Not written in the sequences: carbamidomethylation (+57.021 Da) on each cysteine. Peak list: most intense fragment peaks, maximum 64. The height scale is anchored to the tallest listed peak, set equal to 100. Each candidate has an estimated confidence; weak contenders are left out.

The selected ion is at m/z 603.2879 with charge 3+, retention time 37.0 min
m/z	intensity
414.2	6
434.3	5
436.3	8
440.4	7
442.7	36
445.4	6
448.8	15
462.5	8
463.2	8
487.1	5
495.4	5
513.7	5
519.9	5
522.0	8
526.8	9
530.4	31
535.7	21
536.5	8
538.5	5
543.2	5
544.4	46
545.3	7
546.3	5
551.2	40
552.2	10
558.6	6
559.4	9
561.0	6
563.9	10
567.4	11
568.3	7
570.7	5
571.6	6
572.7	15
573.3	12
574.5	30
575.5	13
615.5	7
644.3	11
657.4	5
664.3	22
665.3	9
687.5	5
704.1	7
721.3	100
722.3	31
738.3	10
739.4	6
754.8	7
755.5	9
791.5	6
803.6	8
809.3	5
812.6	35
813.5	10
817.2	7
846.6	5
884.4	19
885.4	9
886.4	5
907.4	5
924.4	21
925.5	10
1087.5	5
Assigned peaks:
  436.3 y3
  551.2 y4
  664.3 y5
  721.3 y6
  884.4 y7
  442.7 y7^2+
  754.8 y12^2+
  812.6 y13^2+
  574.5 y14^3+
  414.2 b4
  738.3 b7
  924.4 b8
  463.2 b8^2+
  1087.5 b9
  544.4 b9^2+
  572.7 b10^2+
  526.8 y8-18^2+
  803.6 y13-18^2+
  907.4 b8-17
  563.9 b10-18^2+
  552.2 y4 iso1
  665.3 y5 iso1
  722.3 y6 iso1
  739.4 b7 iso1
  885.4 y7 iso1
  925.5 b8 iso1
Likeliest peptide: SPDNKPVWYGLDM[Oxidation]NR (99%)
Modified residues: oxidation on M13
Mass error: +3.3 ppm
Protein match: Collagen alpha-2(V) chain (COL5A2, P05997)
Location: 1354-1368
Organism: Homo sapiens
Observed mass: 1806.842 Da

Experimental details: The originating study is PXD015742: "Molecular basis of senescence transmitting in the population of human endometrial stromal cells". Organism(s): Homo sapiens. Sample conditions: strain: endometrial stromal cells from menstrual blood; material: conditioned medium (secretome); treatment: sublethal H2O2 oxidative stress (senescent); time: 7 days after oxidative stress; medium: serum-free DMEM/F12, 16 h conditioning. Proteolysis: trypsin. Mass spectrometer: LTQ Orbitrap Velos. Fragment m/z values are accurate only to about 0.5.